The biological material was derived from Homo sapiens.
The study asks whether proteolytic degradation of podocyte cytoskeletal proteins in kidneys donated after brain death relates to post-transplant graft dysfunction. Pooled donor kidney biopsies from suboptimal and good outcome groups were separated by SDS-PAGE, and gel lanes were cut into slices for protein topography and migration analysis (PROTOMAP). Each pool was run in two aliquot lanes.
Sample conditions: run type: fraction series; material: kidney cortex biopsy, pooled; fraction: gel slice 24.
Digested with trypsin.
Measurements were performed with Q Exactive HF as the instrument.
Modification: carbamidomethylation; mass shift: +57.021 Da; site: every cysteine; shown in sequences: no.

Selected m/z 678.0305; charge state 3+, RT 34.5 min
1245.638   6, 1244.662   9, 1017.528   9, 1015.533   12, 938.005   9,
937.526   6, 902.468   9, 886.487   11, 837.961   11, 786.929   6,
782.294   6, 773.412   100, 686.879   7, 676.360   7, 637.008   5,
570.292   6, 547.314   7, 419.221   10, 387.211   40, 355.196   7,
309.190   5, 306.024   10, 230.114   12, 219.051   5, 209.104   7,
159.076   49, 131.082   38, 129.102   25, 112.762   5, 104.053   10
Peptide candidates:
* SAAETVTKGGIMLPEKSQGK	near certain
Mods: none
Molecular formula: C86H150N24O30S
Matched intensity: 82%
Bond coverage: 12 of 19
From protein: 10 kDa heat shock protein, mitochondrial (HSPE1, P61604)
Position in protein: 21-40
Neutral mass: 2031.070 Da
Order not fixed by the main ion series: S1-A2, E4-T5, V6-T7, S17-K20
Fragment annotation: 104.053 [imm M] | 129.102 [y1-H2O] | 131.082 [a2] | 159.076 [b2] | 230.114 [b3] | 355.196 [PEK internal] | 387.211 [y7++] | 419.221 [y4] | 547.314 [y5] | 676.360 [y6] | 686.879 [y13++] | 773.412 [y7] | 786.929 [y15++] | 886.487 [y8] | 902.468 [b10] | 1015.533 [b11] | 1017.528 [y9] | 1244.662 [y12]